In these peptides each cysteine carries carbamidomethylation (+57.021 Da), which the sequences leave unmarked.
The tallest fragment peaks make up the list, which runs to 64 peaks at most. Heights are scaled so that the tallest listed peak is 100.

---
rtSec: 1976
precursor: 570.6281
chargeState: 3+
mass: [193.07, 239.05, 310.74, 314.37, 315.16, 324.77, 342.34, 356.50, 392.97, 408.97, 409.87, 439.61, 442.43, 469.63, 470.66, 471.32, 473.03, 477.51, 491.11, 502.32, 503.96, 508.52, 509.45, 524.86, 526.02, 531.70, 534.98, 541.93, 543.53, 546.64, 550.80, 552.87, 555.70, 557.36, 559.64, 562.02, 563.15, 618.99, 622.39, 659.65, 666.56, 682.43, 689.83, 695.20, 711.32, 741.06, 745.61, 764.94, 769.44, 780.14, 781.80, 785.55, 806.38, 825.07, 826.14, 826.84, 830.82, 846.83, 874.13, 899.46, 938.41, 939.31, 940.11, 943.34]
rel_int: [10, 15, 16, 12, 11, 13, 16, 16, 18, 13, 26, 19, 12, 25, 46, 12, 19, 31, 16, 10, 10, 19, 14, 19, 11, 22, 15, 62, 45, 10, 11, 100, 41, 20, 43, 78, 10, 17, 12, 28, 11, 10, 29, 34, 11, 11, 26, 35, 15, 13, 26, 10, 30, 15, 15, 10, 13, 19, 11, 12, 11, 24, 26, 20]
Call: GYTAWDPTSPAFIKR
Confidence: 0.90
PTMs: none | Matched intensity: 10% | Bonds covered: 5 of 14 | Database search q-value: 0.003 | Precursor neutral mass: 1708.862 Da | Residues the ladder does not order: W5-T8, S9-R15
Peaks accounted for:
695.20,y12++
659.65,y11++
409.87,y7++
745.61,y13++
193.07,a2
826.84,y14++

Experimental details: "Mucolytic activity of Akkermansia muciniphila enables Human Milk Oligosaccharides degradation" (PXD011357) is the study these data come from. Source species: Akkermansia muciniphila ATCC BAA-835. Recorded for this sample: strain: Muc T (ATCC BAA-835); material: cells; genotype: wild type; medium: basal medium with 0.5% purified mucin; time: 15 h. Protein digestion was performed with trypsin. The instrument in this experiment was LTQ Orbitrap; ions were fragmented by CID. MS2 resolution: low (0.5 m/z tolerance).